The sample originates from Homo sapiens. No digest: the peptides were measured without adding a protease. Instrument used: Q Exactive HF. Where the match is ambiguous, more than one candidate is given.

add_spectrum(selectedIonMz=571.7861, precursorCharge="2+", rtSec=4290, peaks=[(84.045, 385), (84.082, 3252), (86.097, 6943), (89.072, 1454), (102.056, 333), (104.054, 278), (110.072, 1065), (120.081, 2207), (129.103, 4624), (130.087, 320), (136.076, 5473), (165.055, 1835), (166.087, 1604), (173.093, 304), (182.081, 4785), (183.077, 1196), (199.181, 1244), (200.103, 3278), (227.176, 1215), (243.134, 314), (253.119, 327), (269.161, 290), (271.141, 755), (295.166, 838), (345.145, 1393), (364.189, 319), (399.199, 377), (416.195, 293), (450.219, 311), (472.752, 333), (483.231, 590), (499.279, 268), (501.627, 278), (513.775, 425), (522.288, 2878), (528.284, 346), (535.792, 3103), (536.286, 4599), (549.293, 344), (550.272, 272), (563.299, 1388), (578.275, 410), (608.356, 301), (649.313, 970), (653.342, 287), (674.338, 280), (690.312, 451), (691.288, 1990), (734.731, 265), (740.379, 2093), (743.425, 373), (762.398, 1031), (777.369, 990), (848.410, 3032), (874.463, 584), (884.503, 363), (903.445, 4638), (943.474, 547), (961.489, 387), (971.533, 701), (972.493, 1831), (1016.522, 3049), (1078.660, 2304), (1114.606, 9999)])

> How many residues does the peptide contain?
Length: 10 residues.

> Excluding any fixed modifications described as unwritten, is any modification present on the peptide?
The answer is no.

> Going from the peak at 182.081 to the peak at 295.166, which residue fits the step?
The gap is 113.085, which matches leucine or isoleucine (L/I), residue mass 113.084.

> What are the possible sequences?
AQAQKCFALY
Certainty: 99%

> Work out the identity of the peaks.
86.097 [L/I immonium], 136.076 [Y immonium], 182.081 [y1], 200.103 [b2], 84.082 [K-NH3 immonium], 848.410 [b8], 120.081 [F immonium], 183.077 [b2-NH3], 777.369 [b7], 295.166 [y2], 271.141 [b3], 943.474 [y8], 961.489 [b9], 84.045 [Q-NH3 immonium], 399.199 [b4], 450.219 [KCFA internal], 416.195 [b8-NH3^2]